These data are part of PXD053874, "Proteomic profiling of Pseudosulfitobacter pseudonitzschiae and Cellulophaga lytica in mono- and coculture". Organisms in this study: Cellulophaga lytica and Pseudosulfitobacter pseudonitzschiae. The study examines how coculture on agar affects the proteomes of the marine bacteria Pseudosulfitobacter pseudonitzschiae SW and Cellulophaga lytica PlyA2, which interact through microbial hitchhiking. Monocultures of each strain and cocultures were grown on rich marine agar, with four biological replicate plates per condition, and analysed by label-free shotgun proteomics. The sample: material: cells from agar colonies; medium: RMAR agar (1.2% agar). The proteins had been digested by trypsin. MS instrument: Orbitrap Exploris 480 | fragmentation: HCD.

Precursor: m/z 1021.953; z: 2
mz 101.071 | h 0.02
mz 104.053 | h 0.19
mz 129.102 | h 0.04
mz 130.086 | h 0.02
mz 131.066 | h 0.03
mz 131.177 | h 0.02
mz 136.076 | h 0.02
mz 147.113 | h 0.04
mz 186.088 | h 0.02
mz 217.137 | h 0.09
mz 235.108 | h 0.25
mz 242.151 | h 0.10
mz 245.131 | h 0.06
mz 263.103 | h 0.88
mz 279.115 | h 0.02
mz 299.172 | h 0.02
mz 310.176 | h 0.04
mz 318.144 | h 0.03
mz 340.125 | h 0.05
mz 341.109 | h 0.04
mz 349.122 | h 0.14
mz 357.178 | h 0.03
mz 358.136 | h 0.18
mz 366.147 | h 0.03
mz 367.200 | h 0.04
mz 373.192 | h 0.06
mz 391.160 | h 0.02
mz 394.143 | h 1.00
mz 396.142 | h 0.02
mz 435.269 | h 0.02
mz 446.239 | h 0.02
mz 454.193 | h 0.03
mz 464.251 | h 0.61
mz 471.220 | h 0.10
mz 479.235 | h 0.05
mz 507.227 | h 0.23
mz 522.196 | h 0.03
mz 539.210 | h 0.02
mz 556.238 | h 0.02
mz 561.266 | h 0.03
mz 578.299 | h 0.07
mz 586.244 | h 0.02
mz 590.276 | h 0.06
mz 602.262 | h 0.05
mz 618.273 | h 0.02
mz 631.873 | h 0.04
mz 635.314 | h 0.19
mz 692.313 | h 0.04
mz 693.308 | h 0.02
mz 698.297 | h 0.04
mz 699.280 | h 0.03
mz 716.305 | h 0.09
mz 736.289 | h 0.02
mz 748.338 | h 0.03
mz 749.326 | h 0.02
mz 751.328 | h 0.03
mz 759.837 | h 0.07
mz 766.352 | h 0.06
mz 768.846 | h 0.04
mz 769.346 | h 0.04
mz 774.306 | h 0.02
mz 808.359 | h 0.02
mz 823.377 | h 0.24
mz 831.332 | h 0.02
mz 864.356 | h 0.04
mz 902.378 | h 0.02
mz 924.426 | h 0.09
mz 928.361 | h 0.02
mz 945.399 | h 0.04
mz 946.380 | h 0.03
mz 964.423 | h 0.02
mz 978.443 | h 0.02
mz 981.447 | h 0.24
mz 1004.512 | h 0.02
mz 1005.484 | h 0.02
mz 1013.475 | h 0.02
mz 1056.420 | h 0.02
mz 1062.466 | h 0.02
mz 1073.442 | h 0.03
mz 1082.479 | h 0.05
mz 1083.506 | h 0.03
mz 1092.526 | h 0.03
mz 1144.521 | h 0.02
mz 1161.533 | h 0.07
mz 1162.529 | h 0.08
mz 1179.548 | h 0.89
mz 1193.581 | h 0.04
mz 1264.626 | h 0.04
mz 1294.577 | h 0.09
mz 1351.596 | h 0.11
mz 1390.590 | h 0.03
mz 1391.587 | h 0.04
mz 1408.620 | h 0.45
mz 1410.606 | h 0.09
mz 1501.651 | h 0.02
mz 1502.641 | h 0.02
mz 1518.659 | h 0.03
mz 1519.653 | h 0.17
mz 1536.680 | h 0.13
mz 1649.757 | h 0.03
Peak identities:
y1	147.11
y2	310.18
y3	367.20
y4	464.25
y5	578.30
y6	635.31
y7	766.35
y8	823.38
y9	924.43
y10	981.45
y12	1179.55
y12^2	590.28
y13	1294.58
y14	1351.60
y15	1408.62
y16	1536.68
y16^2	768.85
y17	1649.76
b2	263.10
b3	394.14
b4	507.23
b6	692.31
b7	749.33
b8	864.36
b10	1062.47
y1-18	129.10
y1-17	130.09
y4-18	446.24
y5-17	561.27
y12-18	1161.53
y12-17	1162.53
y16-18	1518.66
y16-17	1519.65
y16-18^2	759.84
b14-18	1390.59
a2	235.11
a3	366.15
a4	479.24
internal QG	186.09
internal MI-28	217.14
internal IQ	242.15
internal MI	245.13
internal FM	279.12
internal IQG	299.17
internal PGY	318.14
internal PTGT	357.18
internal QGGD	358.14
internal MIQ	373.19
imm(Q)	101.07
imm(M)	104.05
imm(Y)	136.08
y16^2 isotope	769.35
b14-18 isotope	1391.59
Peptide: DFMIQGGDPTGTGMGNPGYK (confidence 99%)
Mods: none
Molecular formula: C87H131N23O30S2
Theoretical neutral mass: 2041.8874 Da
Intensity explained: 83%
Bonds covered: 17 of 19
Protein match: peptidylprolyl isomerase (Celly_0268, F0RH65)
Protein positions: 89-108
Protein's organism: Cellulophaga lytica
Neutral mass: 2041.891 Da
Order not shown by the fragments: D1-F2, P9-T10